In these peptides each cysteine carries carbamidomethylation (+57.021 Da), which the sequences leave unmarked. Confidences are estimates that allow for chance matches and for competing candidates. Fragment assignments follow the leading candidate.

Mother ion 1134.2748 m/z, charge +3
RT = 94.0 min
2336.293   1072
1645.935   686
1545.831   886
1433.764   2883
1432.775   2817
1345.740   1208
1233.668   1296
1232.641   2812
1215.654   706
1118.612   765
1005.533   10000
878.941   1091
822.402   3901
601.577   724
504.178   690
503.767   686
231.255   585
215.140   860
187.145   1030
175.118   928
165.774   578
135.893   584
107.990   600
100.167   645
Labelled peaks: y1+ 175.12, y8+ 1005.53, y9+ 1118.61, y11+ 1345.74, y12+ 1432.78, b2+ 215.14, b15++ 822.40, b16++ 878.94, a2+ 187.15, int. CEVD 504.18
Possible sequences:
* TLGQAEALDKICEVDLVISLNIPFETLKDR - 90%
Modifications: only the fixed ones
Elemental formula: C150H250N38O49S
Matched intensity: 61%
Cleavages seen: 8 of 29
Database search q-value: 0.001
Source protein: Adenylate kinase 4, mitochondrial (AK4, P27144)
Protein positions: 93-122
Measured neutral mass: 3399.803 Da
Order taken from the database: T1-L2, G3-D15, V17-I18, L20-N21, P23-D29

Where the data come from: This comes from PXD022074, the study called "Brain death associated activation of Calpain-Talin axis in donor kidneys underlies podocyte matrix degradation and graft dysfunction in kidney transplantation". The sample was sourced from Homo sapiens. Sample details: run type: fraction series; material: kidney cortex biopsy, pooled; fraction: gel slice 19. Proteins were subjected to digestion with trypsin. Mass spectrometer: Q Exactive HF.